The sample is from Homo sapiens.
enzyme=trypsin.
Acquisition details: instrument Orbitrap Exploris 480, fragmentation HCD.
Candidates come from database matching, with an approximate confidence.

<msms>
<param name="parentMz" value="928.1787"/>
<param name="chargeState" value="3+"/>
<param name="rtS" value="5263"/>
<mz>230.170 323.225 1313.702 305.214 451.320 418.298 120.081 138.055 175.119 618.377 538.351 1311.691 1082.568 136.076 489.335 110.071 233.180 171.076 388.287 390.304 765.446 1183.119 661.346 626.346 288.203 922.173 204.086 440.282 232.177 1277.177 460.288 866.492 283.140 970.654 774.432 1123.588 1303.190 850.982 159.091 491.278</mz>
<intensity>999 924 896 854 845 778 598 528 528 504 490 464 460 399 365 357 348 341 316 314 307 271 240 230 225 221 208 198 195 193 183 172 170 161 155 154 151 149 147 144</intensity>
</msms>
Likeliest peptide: [+304.2071]-IAEFTTN[+0.9840]LTEEEEK[+304.2071]SK[+304.2071], probability 0.98
PTMs: a TMTpro tag on the N-terminus, deamidation on N7, a TMTpro tag on K14 and a TMTpro tag on K16 | Chemical formula: C104[13C]21H203N21[15N]6O42 | Monoisotopic mass: 2781.5106 Da | Precursor error: +1.3 ppm | Cleavages seen: 9 of 15 | Source protein: Myosin-9 (MYH9, P35579) | Protein positions: 1001-1016 | Species: Homo sapiens | Precursor neutral mass: 2781.514 Da | Stretches of unproven order: T6-N7, L8-E13
Ion assignments: y1 = 451.320; y2 = 538.351; y3 = 970.654; y9++ = 850.982; y15++ = 1183.119; b1 = 418.298; b2 = 489.335; b3 = 618.377; b4 = 765.446; b5 = 866.492; b7 = 1082.568; a1 = 390.304; parent-H2O+++ = 922.173; imm F = 120.081; whole tag = 305.214